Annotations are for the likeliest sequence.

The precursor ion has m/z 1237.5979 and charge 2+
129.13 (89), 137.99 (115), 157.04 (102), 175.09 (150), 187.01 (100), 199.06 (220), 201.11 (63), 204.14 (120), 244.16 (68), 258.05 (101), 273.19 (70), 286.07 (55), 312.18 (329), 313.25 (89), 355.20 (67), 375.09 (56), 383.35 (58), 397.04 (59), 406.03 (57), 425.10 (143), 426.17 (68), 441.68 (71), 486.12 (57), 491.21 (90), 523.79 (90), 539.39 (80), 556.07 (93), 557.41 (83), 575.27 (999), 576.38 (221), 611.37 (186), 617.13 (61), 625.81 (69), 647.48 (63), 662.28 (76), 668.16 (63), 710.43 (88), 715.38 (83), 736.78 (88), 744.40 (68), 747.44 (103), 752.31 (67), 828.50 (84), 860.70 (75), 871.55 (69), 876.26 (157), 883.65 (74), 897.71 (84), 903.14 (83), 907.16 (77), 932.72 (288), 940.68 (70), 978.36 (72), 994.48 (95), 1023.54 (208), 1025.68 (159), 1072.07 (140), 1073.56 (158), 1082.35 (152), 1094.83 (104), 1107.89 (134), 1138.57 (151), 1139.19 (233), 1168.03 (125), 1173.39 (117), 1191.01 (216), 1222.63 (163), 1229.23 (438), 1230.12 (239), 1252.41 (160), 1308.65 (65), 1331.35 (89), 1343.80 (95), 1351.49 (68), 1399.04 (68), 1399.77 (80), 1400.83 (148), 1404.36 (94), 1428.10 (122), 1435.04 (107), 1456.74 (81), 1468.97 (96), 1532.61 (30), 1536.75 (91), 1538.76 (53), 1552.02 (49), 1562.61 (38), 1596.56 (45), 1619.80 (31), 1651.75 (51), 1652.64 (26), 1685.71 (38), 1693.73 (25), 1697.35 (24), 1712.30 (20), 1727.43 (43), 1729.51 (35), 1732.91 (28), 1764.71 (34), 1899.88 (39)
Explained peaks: y1+ +R at 175.09; y5+ at 575.27; y7+ +GD at 747.44; y8+ +E at 876.26; y9+ +F at 1023.54; y11+ +ND at 1252.41; y13+ +HF at 1536.75; y15+ +NN at 1764.71; y16++ +V at 932.72; b2+ +VV at 199.06; b3+ +L at 312.18; b5+ +LW at 611.37; b6+ +V at 710.43; b10+ at 1222.63; b16+ at 1899.88; y1-H2O+ at 157.04; y2-H2O+ at 258.05; a11+ at 1308.65; y17++ or b18-H2O++ at 1025.68; y10+ or y19++ at 1138.57; y5+ 13C at 576.38
Hits:
* VVLLWVNNHFNDFEGDPAMTR 0.99
Modifications: none | Elemental formula: C112H164N30O32S | Precursor mass error: -1.5 ppm | Share of listed intensity explained: 37% | Backbone bonds with an ion: 11 of 20 | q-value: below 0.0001 | Source protein: Rap guanine nucleotide exchange factor 2 (Rapgef2, Q8CHG7) | Neutral mass: 2473.181 Da | Order taken from the database: L4-W5, H9-F10, N11-D12, G15-D16, P17-T20

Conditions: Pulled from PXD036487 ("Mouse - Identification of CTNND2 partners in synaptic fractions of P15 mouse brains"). The origin of the sample is Mus musculus. Peptides were generated by digestion with trypsin. Instrument: Orbitrap Fusion (fragmentation by HCD). Expect fragment mass errors of up to 0.5 m/z.